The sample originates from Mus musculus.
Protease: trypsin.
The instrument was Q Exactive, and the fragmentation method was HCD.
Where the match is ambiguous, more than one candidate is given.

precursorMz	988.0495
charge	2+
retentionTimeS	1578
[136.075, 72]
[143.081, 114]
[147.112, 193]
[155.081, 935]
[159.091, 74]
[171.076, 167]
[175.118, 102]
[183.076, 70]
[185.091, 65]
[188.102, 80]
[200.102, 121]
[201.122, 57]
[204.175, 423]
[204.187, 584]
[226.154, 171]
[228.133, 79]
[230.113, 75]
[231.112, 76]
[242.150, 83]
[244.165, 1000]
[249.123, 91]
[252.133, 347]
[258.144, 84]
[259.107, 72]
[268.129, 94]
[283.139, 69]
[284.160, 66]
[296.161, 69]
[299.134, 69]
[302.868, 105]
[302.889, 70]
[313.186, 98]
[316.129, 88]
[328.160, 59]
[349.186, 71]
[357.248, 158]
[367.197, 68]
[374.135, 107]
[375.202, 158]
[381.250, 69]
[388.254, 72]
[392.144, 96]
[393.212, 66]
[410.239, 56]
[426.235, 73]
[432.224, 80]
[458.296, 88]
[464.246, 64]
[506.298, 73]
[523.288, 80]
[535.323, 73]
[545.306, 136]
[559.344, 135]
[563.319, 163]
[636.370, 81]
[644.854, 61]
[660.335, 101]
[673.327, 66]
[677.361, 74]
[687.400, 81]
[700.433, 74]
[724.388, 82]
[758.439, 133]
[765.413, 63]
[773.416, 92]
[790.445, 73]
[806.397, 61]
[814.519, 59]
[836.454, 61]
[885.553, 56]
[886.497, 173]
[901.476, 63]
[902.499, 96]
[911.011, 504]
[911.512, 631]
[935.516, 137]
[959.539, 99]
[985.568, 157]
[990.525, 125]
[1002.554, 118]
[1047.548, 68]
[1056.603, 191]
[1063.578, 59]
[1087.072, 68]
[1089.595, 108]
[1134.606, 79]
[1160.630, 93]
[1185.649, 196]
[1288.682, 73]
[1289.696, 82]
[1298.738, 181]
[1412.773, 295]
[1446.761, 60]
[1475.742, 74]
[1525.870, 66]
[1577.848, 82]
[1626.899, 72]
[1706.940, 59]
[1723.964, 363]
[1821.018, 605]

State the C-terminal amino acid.
It is lysine (K).

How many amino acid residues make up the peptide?
19 residues.

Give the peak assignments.
- 147.112: y(1)+
- 244.165: y(2)+
- 357.248: y(3)+
- 458.296: y(4)+
- 559.344: y(5)+
- 687.400: y(6)+
- 758.439: y(7)+
- 886.497: y(8)+
- 985.568: y(9)+
- 1056.603: y(10)+
- 1185.649: y(11)+
- 1298.738: y(12)+
- 1412.773: y(13)+
- 1525.870: y(14)+
- 1626.899: y(15)+
- 1723.964: y(16)+
- 1821.018: y(17)+
- 911.011: y(17)++
- 959.539: y(18)++
- 155.081: b(2)+
- 252.133: b(3)+
- 349.186: b(4)+
- 563.319: b(6)+
- 677.361: b(7)+
- 790.445: b(8)+
- 990.525: b(10)+
- 1089.595: b(11)+
- 1288.682: b(13)+
- 226.154: y(2)-H2O+
- 1706.940: y(16)-NH3+
- 902.499: y(17)-NH3++
- 432.224: b(5)-H2O+
- 545.306: b(6)-H2O+
- 660.335: b(7)-NH3+
- 773.416: b(8)-NH3+
- 901.476: b(9)-H2O+
- 535.323: a(6)+
- 200.102: internal-QA
- 228.133: internal-LN
- 230.113: internal-QT
- 296.161: internal-PPT
- 328.160: internal-QAQ
- 393.212: internal-PPPT
- 426.235: internal-PTLN
- 506.298: internal-PPPTL
- 523.288: internal-PPTLN
- 636.370: internal-PPTLNL
- 911.512: y(17)++ iso1
- 1289.696: b(13)+ iso1

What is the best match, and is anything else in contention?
{"GPPPTLNLQ[Deamidated]AVQAQTTLPK": 0.99}